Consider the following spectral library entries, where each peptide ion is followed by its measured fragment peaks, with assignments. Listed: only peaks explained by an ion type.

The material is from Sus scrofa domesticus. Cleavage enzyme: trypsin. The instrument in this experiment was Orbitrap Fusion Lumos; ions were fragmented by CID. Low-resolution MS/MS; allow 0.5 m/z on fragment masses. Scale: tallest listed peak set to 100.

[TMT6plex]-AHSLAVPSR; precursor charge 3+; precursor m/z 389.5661
310.85	14	b4-H2O(2+)
319.70	18	b4(2+)
355.35	43	b5(2+)
359.18	30	y3
360.29	4	y3+i
383.58	100	parent-H2O(3+)
404.79	11	b6(2+)
438.17	10	b2
458.35	13	y4
496.77	10	b8(2+)
525.27	5	b3
529.23	31	y5
ID confidence: very strong